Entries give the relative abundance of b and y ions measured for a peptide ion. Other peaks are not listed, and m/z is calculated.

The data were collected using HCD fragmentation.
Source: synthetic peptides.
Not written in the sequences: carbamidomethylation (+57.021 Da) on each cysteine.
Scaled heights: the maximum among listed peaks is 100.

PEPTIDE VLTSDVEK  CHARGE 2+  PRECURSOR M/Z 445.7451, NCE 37
147.113 = 54.6 <y1>
213.160 = 28.7 <b2>
276.155 = 68.2 <y2>
490.251 = 22.1 <y4>
577.283 = 34.3 <y5>
678.330 = 100.0 <y6>
791.415 = 26.6 <y7>

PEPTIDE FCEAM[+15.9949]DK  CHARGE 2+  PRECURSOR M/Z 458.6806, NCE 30
147.113 = 60.0 <y1>
262.140 = 19.7 <y2>
308.106 = 37.4 <b2>
385.146 = 21.3 <y6²⁺>
409.175 = 15.3 <y3>
480.212 = 46.2 <y4>
609.255 = 100.0 <y5>
769.286 = 87.8 <y6>

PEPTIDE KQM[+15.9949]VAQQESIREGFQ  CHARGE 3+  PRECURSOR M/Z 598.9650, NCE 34
147.076 = 100.0 <y1>
252.136 = 5.2 <b4²⁺>
257.161 = 7.4 <b2>
287.655 = 15.8 <b5²⁺>
294.145 = 13.1 <y2>
351.684 = 15.9 <b6²⁺>
404.196 = 20.7 <b3>
415.713 = 5.5 <b7²⁺>
480.234 = 4.2 <b8²⁺>
503.265 = 41.8 <b4>
574.302 = 55.6 <b5>
580.292 = 3.0 <b10²⁺>
636.310 = 34.8 <y5>
658.343 = 7.6 <b11²⁺>
702.360 = 27.2 <b6>
722.864 = 3.0 <b12²⁺>
749.394 = 27.8 <y6>
751.375 = 18.1 <b13²⁺>
824.909 = 10.1 <b14²⁺>
830.419 = 8.2 <b7>
836.426 = 97.7 <y7>
965.469 = 44.5 <y8>
1093.527 = 14.8 <y9>

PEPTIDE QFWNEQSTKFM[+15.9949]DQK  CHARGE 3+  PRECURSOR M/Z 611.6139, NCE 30
147.113 = 33.3 <y1>
275.171 = 74.8 <y2>
276.134 = 20.4 <b2>
390.198 = 14.1 <y3>
457.226 = 3.9 <y7²⁺>
500.742 = 25.2 <y8²⁺>
537.234 = 14.5 <y4>
564.771 = 17.1 <y9²⁺>
575.270 = 6.4 <b9²⁺>
629.293 = 49.3 <y10²⁺>
684.302 = 45.1 <y5>
686.314 = 100.0 <y11²⁺>
779.354 = 92.4 <y12²⁺>
812.397 = 13.4 <y6>
852.888 = 12.5 <y13²⁺>
913.445 = 14.6 <y7>
1000.477 = 22.3 <y8>

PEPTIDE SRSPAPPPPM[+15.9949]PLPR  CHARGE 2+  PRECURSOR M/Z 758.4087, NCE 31
175.119 = 0.7 <y1>
244.140 = 1.7 <b2>
272.172 = 0.3 <y2>
331.172 = 2.0 <b3>
395.714 = 0.2 <b8²⁺>
444.240 = 0.2 <b9²⁺>
482.309 = 0.3 <y4>
499.262 = 1.3 <b5>
509.281 = 2.3 <y9²⁺>
517.758 = 0.4 <b10²⁺>
596.315 = 0.2 <b6>
726.397 = 100.0 <y6>
920.502 = 0.4 <y8>
1017.555 = 1.2 <y9>
1034.509 = 0.3 <b10>
1185.645 = 1.1 <y11>

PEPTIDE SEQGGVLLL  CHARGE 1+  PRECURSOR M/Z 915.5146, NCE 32
217.082 = 39.1 <b2>
245.186 = 21.6 <y2>
345.140 = 49.3 <b3>
358.270 = 6.1 <y3>
402.162 = 15.4 <b4>
457.338 = 2.0 <y4>
459.183 = 61.9 <b5>
558.252 = 100.0 <b6>
671.336 = 61.4 <b7>
699.440 = 5.4 <y7>
784.420 = 14.5 <b8>

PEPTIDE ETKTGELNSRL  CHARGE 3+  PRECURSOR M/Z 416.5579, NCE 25
132.102 = 1.1 <y1>
188.121 = 0.4 <y3²⁺>
231.098 = 0.5 <b2>
245.143 = 3.9 <y4²⁺>
259.134 = 0.4 <b5²⁺>
288.203 = 2.3 <y2>
301.685 = 7.6 <y5²⁺>
323.656 = 0.3 <b6²⁺>
366.206 = 0.8 <y6²⁺>
375.235 = 35.0 <y3>
380.198 = 2.2 <b7²⁺>
437.219 = 0.5 <b8²⁺>
445.241 = 0.2 <y8²⁺>
460.240 = 0.3 <b4>
489.278 = 100.0 <y4>
509.288 = 6.5 <y9²⁺>
517.262 = 1.3 <b5>
558.786 = 0.2 <b10²⁺>
559.812 = 4.6 <y10²⁺>
602.362 = 13.8 <y5>
646.304 = 5.5 <b6>
731.405 = 0.5 <y6>
759.388 = 0.5 <b7>
788.426 = 0.6 <y7>
889.474 = 1.1 <y8>

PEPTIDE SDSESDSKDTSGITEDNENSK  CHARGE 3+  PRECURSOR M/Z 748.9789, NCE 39
147.113 = 20.0 <y1>
203.066 = 80.1 <b2>
234.145 = 40.6 <y2>
290.098 = 22.1 <b3>
348.188 = 56.8 <y3>
419.141 = 11.4 <b4>
477.230 = 22.0 <y4>
506.173 = 6.8 <b5>
591.273 = 43.1 <y5>
706.300 = 68.8 <y6>
835.343 = 48.0 <y7>
836.327 = 19.2 <b8>
936.391 = 100.0 <y8>
951.354 = 8.6 <b9>
1049.475 = 10.7 <y9>
1106.496 = 11.6 <y10>
1193.528 = 7.9 <y11>
1196.455 = 12.5 <b12>
1294.576 = 7.6 <y12>
1409.603 = 8.6 <y13>

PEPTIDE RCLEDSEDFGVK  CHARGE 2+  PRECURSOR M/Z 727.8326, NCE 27
147.113 = 47.1 <y1>
246.181 = 15.2 <y2>
303.203 = 23.0 <y3>
450.271 = 98.7 <y4>
503.201 = 7.6 <b8²⁺>
559.266 = 6.5 <b4>
565.298 = 11.4 <y5>
605.246 = 14.7 <b10²⁺>
674.293 = 35.8 <b5>
761.325 = 5.2 <b6>
781.373 = 24.1 <y7>
890.367 = 9.7 <b7>
896.400 = 5.5 <y8>
1005.394 = 100.0 <b8>
1152.463 = 12.7 <b9>
1209.484 = 49.8 <b10>
1298.557 = 4.1 <y11>
1308.552 = 35.0 <b11>

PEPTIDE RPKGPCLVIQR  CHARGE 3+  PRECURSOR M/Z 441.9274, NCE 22
175.119 = 17.4 <y1>
208.634 = 3.6 <y3²⁺>
254.161 = 23.1 <b2>
258.169 = 7.5 <y4²⁺>
268.669 = 9.1 <b5²⁺>
303.178 = 21.8 <y2>
348.684 = 31.1 <b6²⁺>
382.256 = 20.0 <b3>
405.226 = 61.3 <b7²⁺>
416.262 = 98.6 <y3>
439.278 = 16.4 <b4>
443.252 = 21.2 <y7²⁺>
454.760 = 45.3 <b8²⁺>
471.763 = 8.6 <y8²⁺>
511.302 = 17.1 <b9²⁺>
515.330 = 100.0 <y4>
535.811 = 9.6 <y9²⁺>
575.332 = 8.6 <b10²⁺>
584.337 = 15.0 <y10²⁺>
628.414 = 48.0 <y5>
696.361 = 4.7 <b6>
788.445 = 13.4 <y6>
809.445 = 7.3 <b7>
908.513 = 3.7 <b8>

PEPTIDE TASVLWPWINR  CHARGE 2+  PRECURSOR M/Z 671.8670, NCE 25
173.092 = 9.8 <b2>
175.119 = 1.1 <y1>
260.124 = 7.9 <b3>
289.162 = 4.1 <y2>
343.193 = 1.6 <y5²⁺>
359.193 = 11.5 <b4>
402.246 = 1.9 <y3>
436.232 = 3.5 <y6²⁺>
472.277 = 13.4 <b5>
492.774 = 1.5 <y7²⁺>
542.309 = 0.3 <y8²⁺>
585.825 = 1.3 <y9²⁺>
588.325 = 3.1 <y4>
621.343 = 0.4 <y10²⁺>
658.356 = 7.7 <b6>
685.378 = 100.0 <y5>
755.409 = 0.7 <b7>
871.457 = 65.1 <y6>
941.488 = 0.2 <b8>
984.541 = 32.2 <y7>
1054.572 = 0.4 <b9>
1083.610 = 4.6 <y8>
1168.615 = 0.2 <b10>
1170.642 = 9.5 <y9>
1241.679 = 0.3 <y10>